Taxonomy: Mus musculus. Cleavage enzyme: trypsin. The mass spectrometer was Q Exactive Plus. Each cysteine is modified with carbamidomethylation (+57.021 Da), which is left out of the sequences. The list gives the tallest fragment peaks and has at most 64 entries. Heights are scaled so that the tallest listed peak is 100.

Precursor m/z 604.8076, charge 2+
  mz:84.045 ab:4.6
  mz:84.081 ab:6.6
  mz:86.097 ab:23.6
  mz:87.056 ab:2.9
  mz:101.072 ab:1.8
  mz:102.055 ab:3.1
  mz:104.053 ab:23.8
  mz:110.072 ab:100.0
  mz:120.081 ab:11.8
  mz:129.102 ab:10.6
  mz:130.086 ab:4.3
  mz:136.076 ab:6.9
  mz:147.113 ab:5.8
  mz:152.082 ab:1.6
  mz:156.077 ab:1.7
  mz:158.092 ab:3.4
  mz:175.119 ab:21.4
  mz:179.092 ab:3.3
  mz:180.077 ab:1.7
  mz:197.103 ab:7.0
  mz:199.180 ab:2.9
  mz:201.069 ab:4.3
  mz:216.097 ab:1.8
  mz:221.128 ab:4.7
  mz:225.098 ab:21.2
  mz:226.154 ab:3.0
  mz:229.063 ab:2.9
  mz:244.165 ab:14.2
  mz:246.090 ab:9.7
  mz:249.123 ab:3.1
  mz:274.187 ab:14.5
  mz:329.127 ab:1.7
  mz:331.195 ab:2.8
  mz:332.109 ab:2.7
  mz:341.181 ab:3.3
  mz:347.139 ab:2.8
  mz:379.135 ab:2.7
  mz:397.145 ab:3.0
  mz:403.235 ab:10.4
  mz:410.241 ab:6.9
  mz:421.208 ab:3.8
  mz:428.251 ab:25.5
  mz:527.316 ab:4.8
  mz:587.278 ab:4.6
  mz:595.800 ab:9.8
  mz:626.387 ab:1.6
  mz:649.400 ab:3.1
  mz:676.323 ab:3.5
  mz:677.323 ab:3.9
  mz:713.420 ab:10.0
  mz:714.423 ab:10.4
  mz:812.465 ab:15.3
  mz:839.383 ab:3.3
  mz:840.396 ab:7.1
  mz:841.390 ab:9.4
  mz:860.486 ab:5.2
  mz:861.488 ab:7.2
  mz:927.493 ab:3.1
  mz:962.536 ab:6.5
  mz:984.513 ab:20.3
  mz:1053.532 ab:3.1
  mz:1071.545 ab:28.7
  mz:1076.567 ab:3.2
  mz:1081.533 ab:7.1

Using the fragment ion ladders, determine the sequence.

The precursor's neutral mass is 1207.601 Da, given m/z 604.8076 and charge 2+.

From a start of water plus a proton (19.018), the y ions read from the C-terminal end:
y1 175.119: +156.101 = R
y? 649.400: +474.281 = a gap, left open
y? 812.465: +163.065 = Y
y? 927.493: +115.028 = D
y? 984.513: +57.020 = G
y? 1071.545: +87.032 = S
From the final y ion to the full peptide (MH+): 137.06 = H

b ions read from the N-terminal end; the starting point is a proton (1.007):
b2 225.098: +224.091 = possibly H + S
b4 397.145: +172.047 = possibly D + G

From these steps alone: HSGDY[474.281 Da]R.

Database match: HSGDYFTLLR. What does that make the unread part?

Gap 474.281 -> FTLL (474.284)
Calculated mass 1207.599 Da; observed 1207.601 Da.

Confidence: 0.99
Fragment annotation:
110.07,immonium H
1071.55,y9+
86.10,immonium L/I
175.12,y1+
225.10,b2+
984.51,y8+
812.47,y6+
120.08,immonium F
595.80,precursor-H2O++
197.10,a2+
136.08,immonium Y
221.13,int. FT-CO
158.09,y1-NH3+
927.49,y7+
649.40,y5+
249.12,int. FT
1053.53,y9-H2O+
397.15,b4+
379.14,b4-H2O+